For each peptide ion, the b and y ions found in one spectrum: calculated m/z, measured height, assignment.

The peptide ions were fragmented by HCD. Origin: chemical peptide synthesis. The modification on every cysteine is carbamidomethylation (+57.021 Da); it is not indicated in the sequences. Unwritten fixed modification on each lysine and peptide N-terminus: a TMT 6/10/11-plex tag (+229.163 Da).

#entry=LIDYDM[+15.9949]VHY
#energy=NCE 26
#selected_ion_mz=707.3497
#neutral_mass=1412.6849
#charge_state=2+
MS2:
319.1401|100% = y2
1095.5593|96% = b7
616.8128|78% = b8^2+
849.4556|63% = b5
996.4910|58% = b6
571.3653|39% = b3
843.3342|13% = y6
343.2543|11% = b1
565.2439|11% = y4
456.3383|10% = b2
734.4286|10% = b4
418.2085|7% = y3
1071.4452|5% = y8
958.3611|4% = y7
680.2708|2% = y5
182.0812|1% = y1

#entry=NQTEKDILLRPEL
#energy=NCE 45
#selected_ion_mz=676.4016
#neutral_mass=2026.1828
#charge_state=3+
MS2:
587.8270|100% = b6^2+
344.2131|30% = b1
853.5505|23% = y7
644.3691|21% = b7^2+
740.4665|21% = y6
358.1973|19% = y3
472.2717|17% = b2
700.9111|14% = b8^2+
702.3620|12% = b4
514.2984|10% = y4
573.3194|10% = b3
627.3824|10% = y5
530.3136|6% = b5^2+
757.4531|5% = b9^2+
968.5775|4% = y8
261.1445|3% = y2
132.1019|2% = y1
663.4213|2% = y9^2+
778.4665|1% = y11^2+
1174.6469|1% = b6

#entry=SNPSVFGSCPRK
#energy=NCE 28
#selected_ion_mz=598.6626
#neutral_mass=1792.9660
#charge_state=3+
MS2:
682.3713|100% = y10^2+
431.2452|75% = b2
739.3928|54% = y11^2+
376.2757|48% = y1
714.3984|46% = b5
615.3300|39% = b4
317.2022|36% = b1
1080.5822|36% = y7
315.2184|18% = y3^2+
590.3289|16% = y8^2+
933.5137|16% = y6
540.7947|14% = y7^2+
1005.5203|14% = b8
633.8450|11% = y9^2+
861.4668|11% = b6
918.4882|11% = b7
709.8560|9% = b11^2+